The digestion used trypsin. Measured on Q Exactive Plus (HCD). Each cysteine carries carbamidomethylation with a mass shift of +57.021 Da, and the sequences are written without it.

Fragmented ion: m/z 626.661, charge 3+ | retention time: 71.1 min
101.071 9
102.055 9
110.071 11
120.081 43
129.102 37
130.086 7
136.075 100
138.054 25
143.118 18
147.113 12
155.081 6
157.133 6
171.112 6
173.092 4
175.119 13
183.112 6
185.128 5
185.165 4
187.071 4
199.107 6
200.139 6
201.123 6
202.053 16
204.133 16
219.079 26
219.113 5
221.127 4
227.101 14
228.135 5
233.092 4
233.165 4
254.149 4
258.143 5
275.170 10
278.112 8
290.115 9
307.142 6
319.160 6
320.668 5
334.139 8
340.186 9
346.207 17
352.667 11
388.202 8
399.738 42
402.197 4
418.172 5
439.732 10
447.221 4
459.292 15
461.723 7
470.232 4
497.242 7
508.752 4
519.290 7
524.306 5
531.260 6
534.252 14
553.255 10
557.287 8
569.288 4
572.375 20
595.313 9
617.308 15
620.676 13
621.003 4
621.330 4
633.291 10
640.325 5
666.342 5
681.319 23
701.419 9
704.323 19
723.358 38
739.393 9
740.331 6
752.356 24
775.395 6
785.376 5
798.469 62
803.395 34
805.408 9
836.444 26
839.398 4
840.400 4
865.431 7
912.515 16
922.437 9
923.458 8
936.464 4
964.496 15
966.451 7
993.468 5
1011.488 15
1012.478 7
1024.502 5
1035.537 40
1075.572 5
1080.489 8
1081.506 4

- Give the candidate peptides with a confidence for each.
  - GLKEEM[Oxidation]VYNPELLAAGK: very high, 99%

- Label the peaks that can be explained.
  * 136.075 = imm Y
* 798.469 = y(8)
* 399.738 = y(8)(2+)
* 129.102 = y(1)-H2O
* 803.395 = b(7)
* 572.375 = y(6)
* 704.323 = b(6)
* 143.118 = a(2)
* 346.207 = y(4)
* 912.515 = y(9)
* 204.133 = y(2)
* 459.292 = y(5)
* 147.113 = y(1)
* 352.667 = b(6)(2+)
* 275.170 = y(3)
* 739.393 = b(7)-CH4SO
* 701.419 = y(7)
* 102.055 = imm E
* 340.186 = internal PEL
* 1080.489 = b(9)
* 557.287 = b(5)
* 966.451 = b(8)
* 130.086 = y(1)-NH3
* 171.112 = b(2)
* 775.395 = a(7)
* 785.376 = b(7)-H2O
* 640.325 = b(6)-CH4SO
* 524.306 = internal PELLA
* 1075.572 = y(10)
* 258.143 = y(3)-NH3
* 402.197 = b(7)(2+)

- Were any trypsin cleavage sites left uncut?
  Count: 1. Location: after K3.

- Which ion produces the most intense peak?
  m/z 136.075 corresponds to imm Y, i.e. the immonium ion of tyrosine.